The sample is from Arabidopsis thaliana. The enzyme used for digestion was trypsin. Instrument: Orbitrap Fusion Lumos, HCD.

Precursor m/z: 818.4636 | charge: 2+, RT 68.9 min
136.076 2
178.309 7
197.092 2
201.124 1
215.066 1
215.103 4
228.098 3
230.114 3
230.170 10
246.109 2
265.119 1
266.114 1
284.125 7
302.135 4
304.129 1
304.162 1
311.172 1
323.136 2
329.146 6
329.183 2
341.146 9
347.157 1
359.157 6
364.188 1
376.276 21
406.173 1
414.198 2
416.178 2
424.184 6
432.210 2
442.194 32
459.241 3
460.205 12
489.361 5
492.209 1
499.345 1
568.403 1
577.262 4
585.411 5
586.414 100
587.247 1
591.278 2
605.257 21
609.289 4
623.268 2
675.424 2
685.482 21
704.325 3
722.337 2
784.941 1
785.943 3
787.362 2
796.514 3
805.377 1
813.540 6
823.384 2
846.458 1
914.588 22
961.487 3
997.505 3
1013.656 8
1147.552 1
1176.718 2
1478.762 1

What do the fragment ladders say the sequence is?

A precursor at m/z 818.4636 with charge 2+ means a neutral mass of 1634.913 Da.

We read the y series from the C-terminus, starting from water plus a proton (19.018):
y1 376.276: +357.258 = K(+229.16)
y2 489.361: +113.085 = L/I
y3 586.414: +97.053 = P
y4 685.482: +99.068 = V
y5 813.540: +128.058 = Q
y6 914.588: +101.048 = T
y7 1013.656: +99.068 = V
y8 1176.718: +163.062 = Y
Last y ion to MH+: 459.20 = a gap of unknown composition

b series, reading in from the N-terminus, initial value a proton (1.007):
b2 215.103: +214.096 = possibly D + V
b3 302.135: +87.032 = S
b4 359.157: +57.022 = G
b5 460.205: +101.048 = T
b6 623.268: +163.063 = Y
b7 722.337: +99.069 = V
b8 823.384: +101.047 = T

Partial sequence: [gap 214.096]SGTYVTQVPLK[+229.1629]. I and L are not distinguished.

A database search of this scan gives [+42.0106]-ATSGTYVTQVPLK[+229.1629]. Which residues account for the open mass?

[+42.0106]-AT weighs 214.095, for the gap of 214.096.
Total: 1634.908 Da calculated, 1634.913 Da from the precursor.

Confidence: 99%
Peaks accounted for:
| m/z | ion |
|---|---|
| 586.414 | y_3 |
| 442.194 | b_5-H2O |
| 914.588 | y_6 |
| 685.482 | y_4 |
| 376.276 | y_1 |
| 605.257 | b_6-H2O |
| 460.205 | b_5 |
| 230.170 | tag ion |
| 341.146 | b_4-H2O |
| 1013.656 | y_7 |
| 284.125 | b_3-H2O |
| 813.540 | y_5 |
| 359.157 | b_4 |
| 489.361 | y_2 |
| 302.135 | b_3 |
| 215.103 | b_2 |
| 228.098 | int. TSG-H2O |
| 230.114 | int. TQ |
| 796.514 | y_5-NH3 |
| 704.325 | b_7-H2O |
| 623.268 | b_6 |
| 432.210 | a_5 |
| 1176.718 | y_8 |
| 329.183 | int. VTQ |
| 722.337 | b_7 |
| 197.092 | b_2-H2O |
| 136.076 | imm Y |
| 246.109 | int. TSG |
| 823.384 | b_8 |
| 311.172 | int. VTQ-H2O |
| 347.157 | int. TSGT |
| 568.403 | y_3-H2O |
| 265.119 | int. TY |
| 364.188 | int. TYV |
| 805.377 | b_8-H2O |
| 201.124 | int. VT |
Looks chimeric with: [+229.1629]-TEC[+57.0215]LIDGELK[+229.1629] (2+), giving y_4 675.424, b_5 846.458, b_6 961.487, b_8 1147.552